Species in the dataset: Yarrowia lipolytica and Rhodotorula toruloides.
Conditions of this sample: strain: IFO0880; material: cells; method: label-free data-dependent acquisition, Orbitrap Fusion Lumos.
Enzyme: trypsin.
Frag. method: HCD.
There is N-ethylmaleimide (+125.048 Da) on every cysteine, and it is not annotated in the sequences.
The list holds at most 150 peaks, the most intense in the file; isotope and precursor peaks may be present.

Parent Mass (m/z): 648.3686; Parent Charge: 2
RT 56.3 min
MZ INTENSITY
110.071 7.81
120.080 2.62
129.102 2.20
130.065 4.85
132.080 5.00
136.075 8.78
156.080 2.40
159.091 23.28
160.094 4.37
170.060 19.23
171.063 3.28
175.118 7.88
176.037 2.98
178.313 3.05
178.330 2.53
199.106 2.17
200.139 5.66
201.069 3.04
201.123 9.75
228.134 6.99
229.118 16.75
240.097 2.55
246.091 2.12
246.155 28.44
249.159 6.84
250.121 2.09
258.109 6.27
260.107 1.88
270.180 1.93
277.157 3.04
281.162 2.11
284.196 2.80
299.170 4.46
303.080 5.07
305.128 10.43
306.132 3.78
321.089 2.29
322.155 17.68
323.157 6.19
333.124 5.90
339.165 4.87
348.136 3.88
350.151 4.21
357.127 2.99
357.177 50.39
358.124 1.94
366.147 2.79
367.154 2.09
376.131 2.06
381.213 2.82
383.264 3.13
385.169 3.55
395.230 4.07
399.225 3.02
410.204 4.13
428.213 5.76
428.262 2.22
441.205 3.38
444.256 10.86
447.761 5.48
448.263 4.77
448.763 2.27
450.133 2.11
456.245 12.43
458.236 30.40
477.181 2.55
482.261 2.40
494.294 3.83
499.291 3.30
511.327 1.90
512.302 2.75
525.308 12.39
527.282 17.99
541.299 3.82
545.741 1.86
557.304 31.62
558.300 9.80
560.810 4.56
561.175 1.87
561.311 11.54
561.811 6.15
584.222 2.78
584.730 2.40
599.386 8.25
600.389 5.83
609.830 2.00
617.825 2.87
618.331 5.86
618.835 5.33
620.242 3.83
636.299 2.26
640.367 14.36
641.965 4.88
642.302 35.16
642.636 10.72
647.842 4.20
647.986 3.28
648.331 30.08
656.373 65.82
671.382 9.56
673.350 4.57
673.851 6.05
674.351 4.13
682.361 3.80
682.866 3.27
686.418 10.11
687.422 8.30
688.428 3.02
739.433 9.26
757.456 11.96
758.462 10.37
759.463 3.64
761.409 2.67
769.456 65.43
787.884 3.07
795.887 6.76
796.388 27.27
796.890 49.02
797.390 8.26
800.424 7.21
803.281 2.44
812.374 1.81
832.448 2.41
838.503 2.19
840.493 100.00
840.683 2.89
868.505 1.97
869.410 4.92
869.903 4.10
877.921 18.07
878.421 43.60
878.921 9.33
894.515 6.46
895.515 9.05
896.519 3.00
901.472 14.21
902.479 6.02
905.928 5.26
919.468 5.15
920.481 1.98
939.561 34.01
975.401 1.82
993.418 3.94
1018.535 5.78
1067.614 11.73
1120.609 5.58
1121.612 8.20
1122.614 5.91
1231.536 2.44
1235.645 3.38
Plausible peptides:
  VEQVAIVVPDAR (99%)
Modified residues: none; Formula: C57H98N16O18; Theoretical neutral mass: 1294.7245 Da; Precursor mass error: -1.4 ppm; Intensity explained: 43%; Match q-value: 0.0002; Precursor neutral mass: 1294.723 Da
Matched peaks: 175.118 (y_1) | 246.155 (y_2) | 458.236 (y_4) | 557.304 (y_5) | 656.373 (y_6) | 769.456 (y_7) | 840.493 (y_8) | 939.561 (y_9) | 1067.614 (y_10) | 229.118 (b_2) | 357.177 (b_3) | 456.245 (b_4) | 527.282 (b_5) | 640.367 (b_6) | 739.433 (b_7) | 838.503 (b_8) | 1121.612 (b_11) | 441.205 (y_4-NH3) | 525.308 (y_10-H2O++) | 339.165 (b_3-H2O) | 201.123 (a_2) | 499.291 (a_5) | 200.139 (int(QV-CO)) | 228.134 (int(QV)) | 240.097 (int(EQ-H2O)) | 258.109 (int(EQ)) | 284.196 (int(VAI)) | 299.170 (int(QVA)) | 383.264 (int(VAIV)) | 428.213 (int(EQVA)) | 1122.614 (b_11 13C)
Probable second peptide in the scan: WYCQNPEHASPTIIR (3+), giving 350.151 (b_2) | 599.386 (y_5) | 686.418 (y_6) | 757.456 (y_7) | 894.515 (y_8) | 1120.609 (y_10)